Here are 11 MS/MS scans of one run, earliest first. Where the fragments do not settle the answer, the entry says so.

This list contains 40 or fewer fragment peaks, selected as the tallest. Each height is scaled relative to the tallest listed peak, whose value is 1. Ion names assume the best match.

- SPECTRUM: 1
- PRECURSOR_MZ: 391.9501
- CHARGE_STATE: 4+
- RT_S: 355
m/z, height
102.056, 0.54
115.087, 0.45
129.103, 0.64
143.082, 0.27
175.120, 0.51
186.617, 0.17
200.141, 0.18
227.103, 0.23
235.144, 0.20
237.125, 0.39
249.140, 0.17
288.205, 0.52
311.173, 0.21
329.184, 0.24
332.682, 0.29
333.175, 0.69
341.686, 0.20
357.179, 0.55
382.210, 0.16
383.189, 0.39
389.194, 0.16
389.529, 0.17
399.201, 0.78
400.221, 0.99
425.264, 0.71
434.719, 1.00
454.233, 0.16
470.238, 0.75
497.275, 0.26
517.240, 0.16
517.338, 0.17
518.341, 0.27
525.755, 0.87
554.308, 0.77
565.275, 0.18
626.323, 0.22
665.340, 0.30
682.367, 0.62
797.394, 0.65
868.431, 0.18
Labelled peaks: immonium E (102.056) | internal-AA-28 (115.087) | internal-AA (143.082) | y1 (175.120) | b2 (200.141) | internal-PE (227.103) | b5(2+) (249.140) | y2 (288.205) | b3-18 (311.173) | b3 (329.184) | y5-18(2+) (332.682) | y5-17(2+) (333.175) | y5(2+) (341.686) | b4-18 (382.210) | y10(3+) (389.194) | y10(3+) 13C (389.529) | y6(2+) (399.201) | b4 (400.221) | y3 (425.264) | y7(2+) (434.719) | y8(2+) (470.238) | b5 (497.275) | y9-18(2+) (525.755) | y4 (554.308) | b6 (626.323) | y5-17 (665.340) | y5 (682.367) | y6 (797.394) | y7 (868.431)
Peptide call: AKEAPEAADQEHLR (near certain, 99%)
Matched intensity: 80%
Bonds covered: 12 of 13
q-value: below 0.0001
Observed mass: 1563.771 Da

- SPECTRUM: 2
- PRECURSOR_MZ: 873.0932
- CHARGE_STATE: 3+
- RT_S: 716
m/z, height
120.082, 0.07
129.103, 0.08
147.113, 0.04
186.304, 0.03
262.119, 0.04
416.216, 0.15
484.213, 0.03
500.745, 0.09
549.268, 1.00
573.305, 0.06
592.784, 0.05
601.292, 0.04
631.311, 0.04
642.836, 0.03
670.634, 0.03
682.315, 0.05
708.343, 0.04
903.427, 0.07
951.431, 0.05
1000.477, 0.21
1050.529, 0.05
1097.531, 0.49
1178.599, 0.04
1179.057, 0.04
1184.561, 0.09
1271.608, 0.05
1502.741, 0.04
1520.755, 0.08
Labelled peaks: immonium F (120.082) | y1-18 (129.103) | y1 (147.113) | b2 (262.119) | y4 (416.216) | y10(2+) (500.745) | y11(2+) (549.268) | b12(2+) (573.305) | y12(2+) (592.784) | y6 (631.311) | y9 (903.427) | y10 (1000.477) | y11 (1097.531) | y12 (1184.561) | y13 (1271.608) | b16-18 (1502.741) | b16 (1520.755)
Peptide call: FNGSLVKPGSASNSSSPPSGQTNPGDK (very likely, 90%)
Matched intensity: 86%
Bonds covered: 10 of 26
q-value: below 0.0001
Observed mass: 2616.258 Da

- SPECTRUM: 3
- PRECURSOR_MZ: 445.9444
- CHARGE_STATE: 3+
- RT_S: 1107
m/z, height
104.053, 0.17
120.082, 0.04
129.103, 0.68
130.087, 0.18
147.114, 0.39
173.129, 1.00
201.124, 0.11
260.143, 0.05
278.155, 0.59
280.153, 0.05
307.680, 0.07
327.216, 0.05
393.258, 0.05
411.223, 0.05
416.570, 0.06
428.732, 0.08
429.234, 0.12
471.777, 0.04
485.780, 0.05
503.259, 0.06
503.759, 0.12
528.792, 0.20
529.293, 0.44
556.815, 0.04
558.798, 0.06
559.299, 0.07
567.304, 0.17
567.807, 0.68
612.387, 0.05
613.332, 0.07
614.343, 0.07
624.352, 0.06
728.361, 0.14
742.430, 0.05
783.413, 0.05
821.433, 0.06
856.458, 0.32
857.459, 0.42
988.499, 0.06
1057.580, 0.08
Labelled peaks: none
Peptide call: unknown
Observed mass: 1334.811 Da

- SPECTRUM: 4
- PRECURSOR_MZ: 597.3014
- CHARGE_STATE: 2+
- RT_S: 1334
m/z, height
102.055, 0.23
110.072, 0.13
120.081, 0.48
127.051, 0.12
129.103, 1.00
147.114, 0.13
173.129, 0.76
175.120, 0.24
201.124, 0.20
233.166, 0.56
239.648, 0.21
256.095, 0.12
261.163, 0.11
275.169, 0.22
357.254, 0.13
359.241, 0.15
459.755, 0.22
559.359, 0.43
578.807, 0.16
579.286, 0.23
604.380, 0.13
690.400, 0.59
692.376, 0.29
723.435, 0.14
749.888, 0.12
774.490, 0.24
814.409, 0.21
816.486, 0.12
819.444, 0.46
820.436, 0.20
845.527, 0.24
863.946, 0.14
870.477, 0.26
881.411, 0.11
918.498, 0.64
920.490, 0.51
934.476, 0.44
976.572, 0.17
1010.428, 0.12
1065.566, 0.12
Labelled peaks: immonium E (102.055) | b2-18 (127.051) | y1 (175.120) | b3-18 (256.095) | y3 (359.241) | y5 (559.359) | y6 (690.400) | y7 (819.444) | y8 (920.490)
Peptide call: GSETEMSLLAR (near certain, 99%)
Matched intensity: 26%
Bonds covered: 6 of 10
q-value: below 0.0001
Observed mass: 1192.588 Da

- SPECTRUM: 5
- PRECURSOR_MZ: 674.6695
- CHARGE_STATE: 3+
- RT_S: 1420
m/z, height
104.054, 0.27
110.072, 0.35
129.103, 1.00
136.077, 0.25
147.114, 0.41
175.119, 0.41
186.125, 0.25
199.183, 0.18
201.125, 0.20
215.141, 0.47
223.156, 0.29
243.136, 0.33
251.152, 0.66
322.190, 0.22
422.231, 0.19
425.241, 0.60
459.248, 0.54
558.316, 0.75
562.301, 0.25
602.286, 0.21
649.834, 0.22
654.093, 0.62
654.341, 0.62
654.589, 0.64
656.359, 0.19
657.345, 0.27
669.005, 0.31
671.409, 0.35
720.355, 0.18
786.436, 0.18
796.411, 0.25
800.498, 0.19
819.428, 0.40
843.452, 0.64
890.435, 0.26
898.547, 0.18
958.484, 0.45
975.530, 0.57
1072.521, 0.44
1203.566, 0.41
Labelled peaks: immonium M (104.054) | immonium H (110.072) | immonium Y (136.077) | y1 (175.119) | internal-GK (186.125) | a2 (215.141) | b2 (243.136) | y2 (322.190) | y7(2+) (422.231) | y3 (459.248) | y4 (558.316) | y10(2+) (602.286) | precursor-17(3+) (669.005) | y5 (671.409) | b6 (720.355) | y6 (786.436) | b7 (819.428) | y7 (843.452) | y15(2+) (890.435) | y8 (958.484) | y9 (1072.521) | y10 (1203.566)
Peptide call: LEGKEYVMNDGDIVHFR (near certain, 99%)
Matched intensity: 52%
Bonds covered: 12 of 16
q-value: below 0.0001
Observed mass: 2020.987 Da

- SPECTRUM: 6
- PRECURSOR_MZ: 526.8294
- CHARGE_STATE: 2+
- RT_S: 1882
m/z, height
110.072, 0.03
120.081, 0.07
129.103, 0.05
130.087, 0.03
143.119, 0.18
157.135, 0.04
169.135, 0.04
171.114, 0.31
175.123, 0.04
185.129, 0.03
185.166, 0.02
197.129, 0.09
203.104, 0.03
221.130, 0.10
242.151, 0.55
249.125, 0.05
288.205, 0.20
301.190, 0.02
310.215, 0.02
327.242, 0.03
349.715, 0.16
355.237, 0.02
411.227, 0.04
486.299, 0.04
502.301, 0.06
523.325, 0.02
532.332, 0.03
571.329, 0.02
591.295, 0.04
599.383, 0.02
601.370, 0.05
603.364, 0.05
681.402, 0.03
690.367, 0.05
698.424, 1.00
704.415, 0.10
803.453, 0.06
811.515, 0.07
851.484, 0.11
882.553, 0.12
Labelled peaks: a2 (143.119) | internal-LA-28 (157.135) | internal-PV-28 (169.135) | b2 (171.114) | internal-LA (185.129) | internal-PV (197.129) | b3 (242.151) | y2 (288.205) | y5(2+) (301.190) | internal-LPV (310.215) | a4 (327.242) | y6(2+) (349.715) | b4 (355.237) | internal-PVVD (411.227) | y4 (502.301) | y5 (601.370) | y6-17 (681.402) | y6 (698.424) | y7 (811.515) | y8 (882.553)
Peptide call: GLALPVVDLR (near certain, 99%)
Matched intensity: 76%
Bonds covered: 6 of 9
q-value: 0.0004
Observed mass: 1051.644 Da
Probable co-eluting peptide: TTFTALMLR [z=2] - b2 (203.104) | y4 (532.332) | y5 (603.364) | y6 (704.415) | y7 (851.484)

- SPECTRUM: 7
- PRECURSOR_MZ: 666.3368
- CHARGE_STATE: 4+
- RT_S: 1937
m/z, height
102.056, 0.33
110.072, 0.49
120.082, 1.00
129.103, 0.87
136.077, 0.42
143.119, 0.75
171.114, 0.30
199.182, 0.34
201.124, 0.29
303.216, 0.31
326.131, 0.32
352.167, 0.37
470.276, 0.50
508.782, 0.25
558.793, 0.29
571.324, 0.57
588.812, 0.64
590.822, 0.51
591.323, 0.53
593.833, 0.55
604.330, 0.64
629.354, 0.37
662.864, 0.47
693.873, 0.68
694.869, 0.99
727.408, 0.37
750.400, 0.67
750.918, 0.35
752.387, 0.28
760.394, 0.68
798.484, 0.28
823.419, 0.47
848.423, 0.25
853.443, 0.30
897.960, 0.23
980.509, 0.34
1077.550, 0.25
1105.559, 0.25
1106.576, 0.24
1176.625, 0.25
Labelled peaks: immonium E (102.056) | immonium F (120.082) | y2 (303.216) | y10(2+) (508.782) | y12(2+) (593.833) | y13(2+) (629.354) | y14(2+) (693.873) | y15(2+) (750.400) | y7 (760.394)
Peptide call: AGEQVFGMDDLIEAGLAGKPSSADKR (very likely, 90%)
Matched intensity: 27%
Bonds covered: 7 of 25
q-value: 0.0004
Observed mass: 2661.318 Da
Probable co-eluting peptide: MGHIELAAPVSHIWYFK [z=3] - b3 (326.131) | b8 (823.419) | y7 (980.509) | b11 (1106.576) | y9 (1176.625)

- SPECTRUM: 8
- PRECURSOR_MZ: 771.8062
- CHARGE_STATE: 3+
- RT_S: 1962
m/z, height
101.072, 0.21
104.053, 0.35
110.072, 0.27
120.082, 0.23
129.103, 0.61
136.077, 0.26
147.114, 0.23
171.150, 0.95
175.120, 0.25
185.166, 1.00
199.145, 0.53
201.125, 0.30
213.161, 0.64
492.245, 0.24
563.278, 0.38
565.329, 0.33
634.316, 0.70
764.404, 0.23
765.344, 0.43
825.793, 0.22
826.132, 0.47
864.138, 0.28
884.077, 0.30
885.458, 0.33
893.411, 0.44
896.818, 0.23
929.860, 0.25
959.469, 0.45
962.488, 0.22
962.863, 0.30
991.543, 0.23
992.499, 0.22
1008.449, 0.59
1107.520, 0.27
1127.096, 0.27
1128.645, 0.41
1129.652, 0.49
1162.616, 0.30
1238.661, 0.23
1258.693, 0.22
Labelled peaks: a2 (129.103) | immonium Y (136.077) | y1 (175.120)
Peptide call: VGDYLVLTKPLGVGIITTGIKR (toss-up, 60%) / none of these (toss-up, 40%)
Observed mass: 2312.397 Da

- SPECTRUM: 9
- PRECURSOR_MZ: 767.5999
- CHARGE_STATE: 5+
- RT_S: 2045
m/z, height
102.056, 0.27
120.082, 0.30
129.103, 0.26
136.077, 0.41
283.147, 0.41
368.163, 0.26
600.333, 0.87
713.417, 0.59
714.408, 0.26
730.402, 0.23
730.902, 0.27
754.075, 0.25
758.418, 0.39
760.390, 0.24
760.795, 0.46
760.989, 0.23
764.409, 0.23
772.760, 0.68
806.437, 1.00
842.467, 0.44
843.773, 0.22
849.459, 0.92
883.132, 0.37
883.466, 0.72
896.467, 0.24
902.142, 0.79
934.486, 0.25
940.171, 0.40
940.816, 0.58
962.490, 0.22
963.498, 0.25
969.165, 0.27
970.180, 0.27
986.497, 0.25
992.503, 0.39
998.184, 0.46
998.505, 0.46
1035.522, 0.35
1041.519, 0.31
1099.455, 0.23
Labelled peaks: immonium E (102.056) | b5 (600.333) | b6 (713.417) | y12(2+) (730.402) | y12(2+) 13C (730.902) | y20(3+) (772.760) | y21(3+) (806.437) | b7 (842.467) | y22(3+) (849.459) | y23(3+) (883.132) | y23(3+) 13C (883.466) | y24(3+) (902.142) | y25(3+) (940.171) | y26(3+) (969.165) | y27(3+) (998.184) | b9-18 (998.505)
Peptide call: MRQLAIESSNGTETGSDRTQIVTELQQLRSEISR (very likely, 90%)
Matched intensity: 55%
Bonds covered: 11 of 33
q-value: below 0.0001
Observed mass: 3832.963 Da

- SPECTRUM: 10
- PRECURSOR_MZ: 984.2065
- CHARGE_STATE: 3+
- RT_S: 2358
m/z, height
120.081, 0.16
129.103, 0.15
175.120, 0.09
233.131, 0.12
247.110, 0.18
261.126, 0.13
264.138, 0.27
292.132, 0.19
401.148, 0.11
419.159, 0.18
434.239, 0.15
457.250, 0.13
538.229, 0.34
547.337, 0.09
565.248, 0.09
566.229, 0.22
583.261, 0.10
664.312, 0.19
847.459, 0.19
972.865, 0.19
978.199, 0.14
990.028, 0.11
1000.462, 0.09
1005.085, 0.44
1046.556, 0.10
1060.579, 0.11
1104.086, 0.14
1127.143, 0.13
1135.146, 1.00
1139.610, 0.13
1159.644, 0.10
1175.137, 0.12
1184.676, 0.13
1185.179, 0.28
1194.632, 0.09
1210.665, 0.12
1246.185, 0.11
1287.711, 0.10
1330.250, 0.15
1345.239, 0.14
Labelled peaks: immonium F (120.081) | y1-18 (129.103) | internal-PY-28 (233.131) | internal-PY (261.126) | a2 (264.138) | b2 (292.132) | b4-17 (419.159) | y3 (434.239) | internal-VPYP (457.250) | b5-18 (565.248) | b5-17 (566.229) | b5 (583.261) | b6-18 (664.312) | precursor-18(3+) (978.199) | y18(2+) (1005.085) | y9 (1060.579) | y20(2+) (1135.146) | y10 (1159.644) | y21(2+) (1184.676) | y21(2+) 13C (1185.179) | y24(2+) (1330.250)
Peptide call: QYSGFVPYPVLLNGQKVNTVQALWTK (very likely, 90%)
Matched intensity: 63%
Bonds covered: 7 of 25
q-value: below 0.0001
Observed mass: 2949.598 Da

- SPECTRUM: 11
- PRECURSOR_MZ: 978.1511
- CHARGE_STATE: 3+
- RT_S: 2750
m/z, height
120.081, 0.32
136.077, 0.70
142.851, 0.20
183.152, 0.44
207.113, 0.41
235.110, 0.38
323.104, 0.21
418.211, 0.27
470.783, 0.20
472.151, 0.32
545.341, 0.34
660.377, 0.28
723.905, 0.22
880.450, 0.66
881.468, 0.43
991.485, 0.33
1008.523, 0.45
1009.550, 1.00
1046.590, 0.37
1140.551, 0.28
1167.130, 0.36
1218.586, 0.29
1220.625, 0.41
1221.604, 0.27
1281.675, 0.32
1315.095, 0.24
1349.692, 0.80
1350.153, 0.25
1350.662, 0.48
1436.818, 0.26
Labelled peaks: immonium F (120.081) | immonium Y (136.077) | a2 (207.113) | b2 (235.110) | y5 (545.341) | y6 (660.377) | y8 (880.450) | y9-17 (991.485) | y9 (1008.523) | y12 (1349.692)
Peptide call: YAAGMPIGVHEFFYPLMQGYDSVALR (toss-up, 60%) / none of these (toss-up, 40%)
Observed mass: 2931.431 Da

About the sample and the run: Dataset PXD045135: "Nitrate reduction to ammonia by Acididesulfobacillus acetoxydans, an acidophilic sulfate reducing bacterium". Derived from Acididesulfobacillus acetoxydans. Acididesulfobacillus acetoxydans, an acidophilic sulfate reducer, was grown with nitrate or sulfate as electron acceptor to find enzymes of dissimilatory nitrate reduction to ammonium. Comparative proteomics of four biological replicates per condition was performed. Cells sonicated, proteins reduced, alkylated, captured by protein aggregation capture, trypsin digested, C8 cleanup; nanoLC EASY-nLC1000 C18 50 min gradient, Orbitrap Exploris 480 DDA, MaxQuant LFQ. Experimental condition: strain: DSM 29876; material: cells; medium: anoxic basal medium with glycerol and yeast extract; time: mid-exponential phase; treatment: nitrate as electron acceptor (20 mM nitrate). The protein sample was treated with trypsin for digestion. Run on Orbitrap Exploris 480, fragmented with HCD.